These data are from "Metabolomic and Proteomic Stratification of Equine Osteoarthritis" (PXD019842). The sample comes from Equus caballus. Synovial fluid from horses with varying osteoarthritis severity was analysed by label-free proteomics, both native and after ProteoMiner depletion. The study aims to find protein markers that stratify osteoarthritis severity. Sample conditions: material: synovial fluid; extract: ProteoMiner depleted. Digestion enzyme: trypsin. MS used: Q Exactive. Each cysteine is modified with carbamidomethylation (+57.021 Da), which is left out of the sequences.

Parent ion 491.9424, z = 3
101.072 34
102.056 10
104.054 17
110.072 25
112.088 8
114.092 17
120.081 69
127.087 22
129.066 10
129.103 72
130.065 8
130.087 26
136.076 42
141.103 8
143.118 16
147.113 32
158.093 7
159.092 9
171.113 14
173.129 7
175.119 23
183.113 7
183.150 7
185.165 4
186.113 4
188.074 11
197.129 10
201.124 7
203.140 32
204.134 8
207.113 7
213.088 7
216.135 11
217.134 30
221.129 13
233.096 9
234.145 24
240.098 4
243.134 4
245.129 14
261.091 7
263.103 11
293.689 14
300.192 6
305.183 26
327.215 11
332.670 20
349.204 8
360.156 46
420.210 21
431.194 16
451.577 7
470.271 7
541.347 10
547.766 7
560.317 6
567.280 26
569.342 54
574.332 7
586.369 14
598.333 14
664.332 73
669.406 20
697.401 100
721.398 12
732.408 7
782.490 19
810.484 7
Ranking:
1) VARIEQIPFDASK - 99%
Matched intensity: 66%
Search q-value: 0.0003
Source protein: Scinderin (SCIN, A0A3Q2KS36)
Residues: 365-377
Taxon: Equus caballus
Observed mass: 1472.805 Da
Order not fixed by the main ion series: V1-A2, I4-E5
Labelled peaks: y1 147.113, y2 234.145, y3 305.183, y4 420.210, y5 567.280, y6 664.332, y6++ 332.670, b2 171.113, b3 327.215, b5 569.342, b6 697.401, b6++ 349.204, b7 810.484, y1-H2O 129.103, y1-NH3 130.087, y2-H2O 216.135, a2 143.118, a5 541.347, a6 669.406, a7 782.490, internal PF-CO 217.134, internal IE 243.134, internal PF 245.129, internal FD 263.103, internal PFD 360.156, internal PFDA 431.194, internal ARIE 470.271, imm. Q 101.072, imm. E 102.056, imm. R-NH3 112.088, imm. F 120.081